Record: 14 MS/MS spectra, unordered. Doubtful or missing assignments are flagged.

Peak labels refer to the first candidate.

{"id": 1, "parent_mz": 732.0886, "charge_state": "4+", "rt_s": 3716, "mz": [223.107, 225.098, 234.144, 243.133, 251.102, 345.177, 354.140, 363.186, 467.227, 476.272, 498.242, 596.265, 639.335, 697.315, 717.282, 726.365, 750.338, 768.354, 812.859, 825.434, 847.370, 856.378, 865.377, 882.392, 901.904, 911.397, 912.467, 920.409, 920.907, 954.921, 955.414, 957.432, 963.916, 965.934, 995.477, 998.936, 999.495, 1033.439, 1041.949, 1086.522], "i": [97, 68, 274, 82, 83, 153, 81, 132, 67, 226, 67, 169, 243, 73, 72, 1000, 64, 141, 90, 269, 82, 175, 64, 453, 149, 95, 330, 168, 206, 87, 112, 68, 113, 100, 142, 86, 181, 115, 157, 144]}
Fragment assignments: 234.144 = y_2 +SK, 363.186 = y_3 +E, 476.272 = y_4 +L, 639.335 = y_5 +Y, 726.365 = y_6 +S, 825.434 = y_7 +V, 912.467 = y_8 +S, 999.495 = y_9 +S, 1086.522 = y_10 +S, 901.904 = y_16(2+), 965.934 = y_17(2+) +Q, 243.133 = b_2 +IE, 467.227 = b_4 +SH, 596.265 = b_5 +E, 697.315 = b_6 +T, 768.354 = b_7 +A, 882.392 = b_8 +N, 995.477 = b_9 +L, 498.242 = b_9(2+), 812.859 = b_14(2+), 856.378 = b_15(2+) +S, 920.409 = b_16(2+) +Q, 963.916 = b_17(2+) +S, 345.177 = y_3-H2O, 750.338 = b_7-H2O, 865.377 = b_8-NH3, 847.370 = b_15-H2O(2+), 911.397 = b_16-H2O(2+), 954.921 = b_17-H2O(2+), 955.414 = b_17-NH3(2+), 998.936 = b_18-NH3(2+), 1041.949 = b_19-H2O(2+), 223.107 = int. SY-CO, 225.098 = int. SH, 251.102 = int. SY, 354.140 = int. ESH, 920.907 = b_16(2+) iso1
Possible sequences: {"IESHETANLQDDRN[Deamidated]SQSSSVSYLESK": "probable"}

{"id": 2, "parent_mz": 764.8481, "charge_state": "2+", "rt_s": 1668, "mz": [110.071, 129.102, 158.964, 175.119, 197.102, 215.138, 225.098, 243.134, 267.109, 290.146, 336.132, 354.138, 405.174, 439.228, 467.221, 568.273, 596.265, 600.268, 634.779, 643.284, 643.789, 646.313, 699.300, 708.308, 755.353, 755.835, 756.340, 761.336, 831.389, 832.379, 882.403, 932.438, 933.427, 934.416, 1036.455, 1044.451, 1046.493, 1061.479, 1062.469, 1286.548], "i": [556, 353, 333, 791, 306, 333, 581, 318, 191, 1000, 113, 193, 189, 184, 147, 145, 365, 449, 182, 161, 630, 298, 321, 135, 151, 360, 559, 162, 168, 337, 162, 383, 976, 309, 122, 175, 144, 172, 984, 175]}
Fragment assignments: 175.119 = y_1 +R, 290.146 = y_2 +D, 405.174 = y_3 +D, 646.313 = y_5 +LQ, 761.336 = y_6 +N[Deamidated], 832.379 = y_7 +A, 933.427 = y_8 +T, 1062.469 = y_9 +E, 600.268 = y_10(2+) +H, 1286.548 = y_11 +S, 643.789 = y_11(2+), 708.308 = y_12(2+) +E, 243.134 = b_2 +IE, 467.221 = b_4 +SH, 596.265 = b_5 +E, 1044.451 = y_9-H2O, 634.779 = y_11-H2O(2+), 699.300 = y_12-H2O(2+), 215.138 = a_2, 439.228 = a_4, 568.273 = a_5, 755.835 = p-H2O(2+), 756.340 = p-NH3(2+), 197.102 = int. SH-CO, 225.098 = int. SH, 267.109 = int. HE, 336.132 = int. ESH-H2O, 354.138 = int. ESH, 110.071 = Imm-H
Possible sequences: {"IESHETAN[Deamidated]LQDDR": "probable", "IESHETANLQ[Deamidated]DDR": "unlikely"}
Localization is not certain.

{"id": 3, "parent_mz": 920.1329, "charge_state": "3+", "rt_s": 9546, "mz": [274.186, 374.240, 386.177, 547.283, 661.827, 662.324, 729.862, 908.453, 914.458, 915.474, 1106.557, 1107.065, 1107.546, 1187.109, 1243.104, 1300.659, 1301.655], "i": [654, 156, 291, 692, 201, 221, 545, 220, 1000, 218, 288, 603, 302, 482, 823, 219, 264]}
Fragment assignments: nothing assigned
Possible sequences: no peptide assigned

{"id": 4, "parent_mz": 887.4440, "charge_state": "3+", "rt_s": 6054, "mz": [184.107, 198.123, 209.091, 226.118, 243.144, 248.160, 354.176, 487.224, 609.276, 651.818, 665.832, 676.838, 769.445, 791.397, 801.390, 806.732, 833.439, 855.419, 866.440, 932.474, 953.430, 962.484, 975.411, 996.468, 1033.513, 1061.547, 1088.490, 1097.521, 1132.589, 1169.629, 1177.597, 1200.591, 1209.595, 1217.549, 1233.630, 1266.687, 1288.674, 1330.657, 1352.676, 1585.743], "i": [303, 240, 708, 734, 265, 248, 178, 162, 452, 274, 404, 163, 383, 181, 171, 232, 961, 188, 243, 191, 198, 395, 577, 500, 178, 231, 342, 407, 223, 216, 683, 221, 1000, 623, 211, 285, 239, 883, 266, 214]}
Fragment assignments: 248.160 = y_2 +TK, 833.439 = y_7, 962.484 = y_8 +E, 1061.547 = y_9 +V, 1132.589 = y_10 +A, 1233.630 = y_11 +T, 855.419 = y_15(2+), 1209.595 = y_21(2+), 806.732 = y_21(3+), 243.144 = b_2 +NK, 1217.549 = b_10, 609.276 = b_10(2+), 1330.657 = b_11 +L, 665.832 = b_11(2+), 769.445 = y_7-CH4SO, 1266.687 = y_12-CH4SO, 1177.597 = y_21-CH4SO(2+), 1200.591 = y_21-H2O(2+), 226.118 = b_2-NH3, 791.397 = b_14-H2O(2+), 354.176 = int. PQQ, 487.224 = int. EPLM[Oxidation]
Possible sequences: {"NKPQQNLQEDLPTAVEPLM[Oxidation]EVTK plus a sodium ion in place of a proton (+21.982 Da), site not determined": "possible"}

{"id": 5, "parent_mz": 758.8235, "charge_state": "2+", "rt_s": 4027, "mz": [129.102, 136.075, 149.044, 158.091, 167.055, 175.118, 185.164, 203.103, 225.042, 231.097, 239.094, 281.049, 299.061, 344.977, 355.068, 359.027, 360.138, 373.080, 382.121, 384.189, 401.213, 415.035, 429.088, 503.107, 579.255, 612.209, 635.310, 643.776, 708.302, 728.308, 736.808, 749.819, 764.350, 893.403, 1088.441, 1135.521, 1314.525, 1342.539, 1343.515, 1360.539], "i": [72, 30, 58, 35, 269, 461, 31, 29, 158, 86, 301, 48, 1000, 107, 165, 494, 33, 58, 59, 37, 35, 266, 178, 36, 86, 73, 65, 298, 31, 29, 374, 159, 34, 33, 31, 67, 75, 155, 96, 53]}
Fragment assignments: 175.118 = y_1 +R, 401.213 = y_3 +PE, 635.310 = y_5 +SF, 764.350 = y_6 +E, 893.403 = y_7 +E, 1135.521 = y_9 +LE, 643.776 = y_10(2+) +E[Cation:Na], 708.302 = y_11(2+) +E, 231.097 = b_2 +TE, 382.121 = b_3 +E[Cation:Na], 158.091 = y_1-NH3, 384.189 = y_3-NH3, 203.103 = a_2, 749.819 = p-H2O(2+)
Possible sequences: {"TEELEEESFPER with a sodium ion in place of a proton (+21.982 Da) (unlocalised)": "probable"}

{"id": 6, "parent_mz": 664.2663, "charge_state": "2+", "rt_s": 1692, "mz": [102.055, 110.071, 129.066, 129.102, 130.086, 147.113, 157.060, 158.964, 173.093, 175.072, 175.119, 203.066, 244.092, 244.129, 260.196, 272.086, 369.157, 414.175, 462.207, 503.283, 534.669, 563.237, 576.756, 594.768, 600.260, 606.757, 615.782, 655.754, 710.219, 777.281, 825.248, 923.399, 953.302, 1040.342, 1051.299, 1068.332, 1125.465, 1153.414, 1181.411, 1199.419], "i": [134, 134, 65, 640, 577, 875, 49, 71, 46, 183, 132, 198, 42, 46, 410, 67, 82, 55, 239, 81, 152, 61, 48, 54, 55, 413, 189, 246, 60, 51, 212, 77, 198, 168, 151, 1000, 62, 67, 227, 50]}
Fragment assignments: 147.113 = y_1 +K, 260.196 = y_2 +I, 503.283 = y_4 +NE, 923.399 = y_7 +C[Methylthio]RD, 462.207 = y_7(2+), 1125.465 = y_9 +SD, 563.237 = y_9(2+), 606.757 = y_10(2+) +S, 203.066 = b_2 +N[Deamidated]S, 710.219 = b_6, 825.248 = b_7 +D, 1068.332 = b_9 +NE, 534.669 = b_9(2+), 1181.411 = b_10 +I, 129.102 = y_1-H2O, 130.086 = y_1-NH3, 272.086 = b_3-H2O, 1051.299 = b_9-NH3, 175.072 = a_2, 1040.342 = a_9, 655.754 = p-NH3(2+), 244.092 = int. NE, 102.055 = Imm-E
Possible sequences: {"N[Deamidated]SSDC[Methylthio]RDNEIK": "confident"}

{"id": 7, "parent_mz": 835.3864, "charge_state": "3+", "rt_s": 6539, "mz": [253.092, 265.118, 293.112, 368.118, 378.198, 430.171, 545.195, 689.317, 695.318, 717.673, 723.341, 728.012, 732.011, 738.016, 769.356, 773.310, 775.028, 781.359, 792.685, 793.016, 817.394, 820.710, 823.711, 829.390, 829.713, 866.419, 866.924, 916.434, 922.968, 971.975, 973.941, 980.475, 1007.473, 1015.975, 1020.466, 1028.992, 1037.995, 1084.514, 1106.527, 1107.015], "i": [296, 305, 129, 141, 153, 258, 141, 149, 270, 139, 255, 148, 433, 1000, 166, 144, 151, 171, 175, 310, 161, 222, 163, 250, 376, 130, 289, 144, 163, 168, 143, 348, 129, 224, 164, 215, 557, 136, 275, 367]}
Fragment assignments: nothing assigned
Possible sequences: unidentified

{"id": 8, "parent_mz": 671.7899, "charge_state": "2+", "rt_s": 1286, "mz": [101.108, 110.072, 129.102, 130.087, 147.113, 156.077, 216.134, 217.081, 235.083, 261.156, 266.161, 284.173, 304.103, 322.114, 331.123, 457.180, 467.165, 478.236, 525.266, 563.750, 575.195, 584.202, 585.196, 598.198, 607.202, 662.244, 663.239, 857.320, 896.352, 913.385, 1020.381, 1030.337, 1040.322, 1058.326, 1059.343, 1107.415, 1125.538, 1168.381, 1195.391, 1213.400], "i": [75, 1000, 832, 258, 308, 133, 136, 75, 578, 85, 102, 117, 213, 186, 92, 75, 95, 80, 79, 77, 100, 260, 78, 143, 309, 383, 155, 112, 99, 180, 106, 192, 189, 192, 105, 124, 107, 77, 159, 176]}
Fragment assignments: 147.113 = y_1 +K, 261.156 = y_2 +N, 913.385 = y_8, 563.750 = y_10(2+) +NV, 217.081 = b_2 +TD, 331.123 = b_3 +N, 896.352 = b_8, 129.102 = y_1-H2O, 130.087 = y_1-NH3, 101.108 = Imm-K
Possible sequences: {"TDNVEVTDGENK and a sodium ion in place of a proton (+21.982 Da), position not fixed by the fragments": "possible"}

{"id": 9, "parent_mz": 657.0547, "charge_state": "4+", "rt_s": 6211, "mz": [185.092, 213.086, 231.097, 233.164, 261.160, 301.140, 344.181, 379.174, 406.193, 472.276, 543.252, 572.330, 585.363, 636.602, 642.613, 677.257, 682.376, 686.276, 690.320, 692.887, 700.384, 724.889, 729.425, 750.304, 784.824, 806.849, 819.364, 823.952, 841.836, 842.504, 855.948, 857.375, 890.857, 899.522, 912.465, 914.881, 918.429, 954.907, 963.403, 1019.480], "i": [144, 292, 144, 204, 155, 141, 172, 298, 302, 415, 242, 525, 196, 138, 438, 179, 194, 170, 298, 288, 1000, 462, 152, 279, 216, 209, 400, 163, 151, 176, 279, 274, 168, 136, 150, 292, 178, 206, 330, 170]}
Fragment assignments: 406.193 = y_4, 543.252 = y_5 +H, 690.320 = y_6 +F, 819.364 = y_7 +E, 918.429 = y_8 +V, 1019.480 = y_9 +T, 750.304 = y_13(2+), 806.849 = y_14(2+) +L, 857.375 = y_15(2+) +T, 914.881 = y_16(2+) +D, 963.403 = y_17(2+) +P, 642.613 = y_17(3+), 472.276 = b_4, 585.363 = b_5 +L, 700.384 = b_6 +D, 912.465 = b_8 +PD, 954.907 = y_17-NH3(2+), 682.376 = b_6-H2O, 185.092 = int. DP-CO, 213.086 = int. DP, 231.097 = int. TE, 344.181 = int. TEI
Possible sequences: {"KTEILDPDTLENQATVEFHSGDK plus a calcium ion in place of two protons (+37.947 Da), site not determined": "probable"}

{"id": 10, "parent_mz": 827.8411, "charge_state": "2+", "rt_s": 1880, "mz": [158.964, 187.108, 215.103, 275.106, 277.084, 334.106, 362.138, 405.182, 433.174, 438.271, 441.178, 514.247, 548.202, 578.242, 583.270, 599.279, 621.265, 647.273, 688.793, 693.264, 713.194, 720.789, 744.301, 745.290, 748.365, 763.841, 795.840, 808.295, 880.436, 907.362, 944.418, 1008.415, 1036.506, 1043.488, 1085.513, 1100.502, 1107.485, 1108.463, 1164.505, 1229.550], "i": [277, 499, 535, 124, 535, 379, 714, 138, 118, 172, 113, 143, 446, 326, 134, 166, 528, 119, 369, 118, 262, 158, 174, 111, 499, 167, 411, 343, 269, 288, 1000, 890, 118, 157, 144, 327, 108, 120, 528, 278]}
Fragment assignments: 441.178 = y_3 +MM[Dioxidation]K, 578.242 = y_4 +H, 693.264 = y_5 +D, 808.295 = y_6 +D, 907.362 = y_7 +V, 1008.415 = y_8 +T, 1107.485 = y_9 +V, 1164.505 = y_10 +G, 720.789 = y_12(2+) +M[Oxidation]E, 215.103 = b_2 +DV, 362.138 = b_3 +M[Oxidation], 548.202 = b_5 +EG, 647.273 = b_6 +V, 688.793 = y_12-CH4SO(2+), 583.270 = b_6-CH4SO, 944.418 = b_9-H2O, 187.108 = a_2, 795.840 = p-CH4SO(2+), 277.084 = int. M[Oxidation]E, 334.106 = int. M[Oxidation]EG, 433.174 = int. VM[Oxidation]EG
Possible sequences: {"DVM[Oxidation]EGVTVDDHMM[Dioxidation]K": "possible", "DVM[Oxidation]EGVTVDDHM[Dioxidation]MK": "possible"}
Localization is not certain.

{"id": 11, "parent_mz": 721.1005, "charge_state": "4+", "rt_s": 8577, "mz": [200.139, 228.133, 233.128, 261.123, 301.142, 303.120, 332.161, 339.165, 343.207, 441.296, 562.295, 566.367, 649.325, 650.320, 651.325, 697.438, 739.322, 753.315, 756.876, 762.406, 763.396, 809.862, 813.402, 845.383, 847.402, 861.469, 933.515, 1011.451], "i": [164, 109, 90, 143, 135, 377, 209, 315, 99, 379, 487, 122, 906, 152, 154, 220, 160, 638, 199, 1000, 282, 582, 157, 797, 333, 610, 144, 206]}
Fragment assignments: 562.295 = y_5, 649.325 = y_6 +S, 762.406 = y_7 +L, 861.469 = y_8 +V, 847.402 = y_24(3+), 228.133 = b_2 +NL, 332.161 = b_6(2+), 753.315 = b_14(2+), 809.862 = b_15(2+) +L, 845.383 = b_16(2+) +A, 200.139 = a_2, 233.128 = int. PY-CO, 261.123 = int. PY
Possible sequences: {"NLNPHSTM[Oxidation]DSILGALAPYAVLSSSNVR + a calcium ion in place of two protons (+37.947 Da) (site open)": "unlikely"}

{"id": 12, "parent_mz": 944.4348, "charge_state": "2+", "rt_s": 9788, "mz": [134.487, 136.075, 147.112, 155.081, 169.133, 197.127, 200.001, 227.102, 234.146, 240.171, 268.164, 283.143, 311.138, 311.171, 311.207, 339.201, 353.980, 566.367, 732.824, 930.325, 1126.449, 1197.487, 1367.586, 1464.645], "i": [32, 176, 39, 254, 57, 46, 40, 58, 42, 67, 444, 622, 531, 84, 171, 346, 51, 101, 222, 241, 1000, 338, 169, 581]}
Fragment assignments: 147.112 = y_1 +K, 930.325 = y_7, 1126.449 = y_9 +PV, 1197.487 = y_10 +A, 1367.586 = y_12 +GL, 1464.645 = y_13 +P, 732.824 = y_13(2+), 311.138 = b_2 +FY, 283.143 = a_2, 155.081 = int. PG, 169.133 = int. PV-CO, 197.127 = int. PV, 268.164 = int. LPG, 311.171 = int. PVN, 339.201 = int. PGLA, 136.075 = Imm-Y
Possible sequences: {"FYLPGLAPVNFC[Methylthio]DEEK": "probable"}

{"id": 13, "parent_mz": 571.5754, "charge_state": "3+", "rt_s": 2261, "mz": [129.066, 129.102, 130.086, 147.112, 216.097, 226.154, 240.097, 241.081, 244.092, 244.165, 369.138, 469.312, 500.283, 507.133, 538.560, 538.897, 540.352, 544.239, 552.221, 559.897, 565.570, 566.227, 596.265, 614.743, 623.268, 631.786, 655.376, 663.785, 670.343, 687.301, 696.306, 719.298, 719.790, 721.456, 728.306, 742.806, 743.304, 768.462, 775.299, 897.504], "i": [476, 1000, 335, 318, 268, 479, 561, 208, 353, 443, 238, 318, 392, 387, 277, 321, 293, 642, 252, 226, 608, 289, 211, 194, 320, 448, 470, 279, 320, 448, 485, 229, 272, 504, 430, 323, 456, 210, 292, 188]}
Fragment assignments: 147.112 = y_1 +K, 500.283 = y_5, 663.785 = y_12(2+), 728.306 = y_13(2+) +E, 129.102 = y_1-H2O, 130.086 = y_1-NH3, 631.786 = y_12-CH4SO(2+), 696.306 = y_13-CH4SO(2+), 719.298 = y_13-H2O(2+), 719.790 = y_13-NH3(2+), 240.097 = b_2-H2O, 241.081 = b_2-NH3, 369.138 = b_3-H2O, 565.570 = p-H2O(3+)
Possible sequences: {"EQEAAM[Oxidation]EIQEPAANK with a calcium ion in place of two protons (+37.947 Da) (unlocalised)": "possible"}

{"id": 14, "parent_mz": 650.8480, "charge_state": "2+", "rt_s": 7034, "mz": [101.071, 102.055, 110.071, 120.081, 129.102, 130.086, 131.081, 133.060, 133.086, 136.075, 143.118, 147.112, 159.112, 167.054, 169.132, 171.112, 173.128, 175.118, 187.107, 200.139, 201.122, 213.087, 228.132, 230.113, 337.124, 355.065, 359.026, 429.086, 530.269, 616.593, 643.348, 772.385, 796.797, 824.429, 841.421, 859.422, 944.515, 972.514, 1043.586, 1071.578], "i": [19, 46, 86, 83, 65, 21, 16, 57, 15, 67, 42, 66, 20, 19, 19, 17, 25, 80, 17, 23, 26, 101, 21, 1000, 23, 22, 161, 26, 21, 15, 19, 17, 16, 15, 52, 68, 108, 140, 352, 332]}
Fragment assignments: 133.060 = y_1 +N, 230.113 = y_2 +P, 530.269 = b_4, 643.348 = b_5 +L, 772.385 = b_6 +E, 859.422 = b_7 +S, 972.514 = b_8 +L, 1071.578 = b_9 +V, 213.087 = y_2-NH3, 841.421 = b_7-H2O, 944.515 = a_8, 1043.586 = a_9, 173.128 = int. SL-CO, 201.122 = int. SL, 102.055 = Imm-E, 120.081 = Imm-F
Possible sequences: {"RFPELESLVPN": "confident"}

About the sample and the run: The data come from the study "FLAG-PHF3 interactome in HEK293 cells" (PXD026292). Sampled organism(s): Homo sapiens. The study identifies PHF3 as a reader of the phosphorylated RNA polymerase II C-terminal domain and a regulator of transcription and mRNA stability. This dataset maps the PHF3 interactome: FLAG-tagged PHF3 was transiently expressed in HEK293T cells and immunoprecipitated with anti-FLAG beads, with empty-vector immunoprecipitations as controls, across several independent experiments. Enzyme: trypsin. Instrument: Q Exactive, HCD.